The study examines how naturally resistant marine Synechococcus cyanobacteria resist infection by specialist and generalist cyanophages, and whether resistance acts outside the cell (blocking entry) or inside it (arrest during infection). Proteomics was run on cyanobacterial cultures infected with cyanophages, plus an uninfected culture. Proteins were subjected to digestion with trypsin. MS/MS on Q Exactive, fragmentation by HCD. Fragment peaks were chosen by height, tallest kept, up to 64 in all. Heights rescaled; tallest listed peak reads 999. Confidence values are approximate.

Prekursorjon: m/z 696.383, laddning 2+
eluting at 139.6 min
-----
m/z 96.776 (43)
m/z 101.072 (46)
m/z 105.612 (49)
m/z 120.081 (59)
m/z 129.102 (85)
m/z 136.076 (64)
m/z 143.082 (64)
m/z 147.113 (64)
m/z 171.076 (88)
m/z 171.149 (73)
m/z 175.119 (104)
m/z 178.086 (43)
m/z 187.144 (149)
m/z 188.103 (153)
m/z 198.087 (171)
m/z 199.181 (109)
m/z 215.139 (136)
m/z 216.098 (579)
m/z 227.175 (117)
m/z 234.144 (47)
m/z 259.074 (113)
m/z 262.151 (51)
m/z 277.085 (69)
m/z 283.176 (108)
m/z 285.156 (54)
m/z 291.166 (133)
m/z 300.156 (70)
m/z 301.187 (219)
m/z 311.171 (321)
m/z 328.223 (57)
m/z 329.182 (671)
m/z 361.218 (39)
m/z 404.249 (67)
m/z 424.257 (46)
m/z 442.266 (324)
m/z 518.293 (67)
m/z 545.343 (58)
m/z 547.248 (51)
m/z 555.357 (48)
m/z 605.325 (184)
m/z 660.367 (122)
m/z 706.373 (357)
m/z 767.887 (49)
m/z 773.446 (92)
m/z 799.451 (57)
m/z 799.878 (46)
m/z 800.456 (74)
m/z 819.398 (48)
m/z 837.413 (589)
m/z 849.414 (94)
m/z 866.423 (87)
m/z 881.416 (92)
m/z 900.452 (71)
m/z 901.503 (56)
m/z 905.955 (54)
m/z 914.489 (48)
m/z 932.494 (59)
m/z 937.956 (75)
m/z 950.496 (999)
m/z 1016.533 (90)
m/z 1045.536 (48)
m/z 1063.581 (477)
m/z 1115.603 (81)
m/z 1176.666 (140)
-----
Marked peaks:
129.102 y1-H2O+
147.113 y1+
187.144 int. TL-CO
188.103 a2+
198.087 b2-H2O+
199.181 int. LL-CO
215.139 int. TL
216.098 b2+
227.175 int. LL
234.144 y2+
285.156 int. NIG
291.166 y3+
301.187 a3+
311.171 b3-H2O+
328.223 int. TLL
329.182 b3+
404.249 y4+
424.257 b4-H2O+
442.266 b4+
518.293 y5+
605.325 y6+
706.373 y7+
819.398 y8-H2O+
837.413 y8+
932.494 y9-H2O+
950.496 y9+
1063.581 y10+
1176.666 y11+
ID: NTLLIMTSNIGSK [0.50] / NTLIIMTSNIGSK [0.50]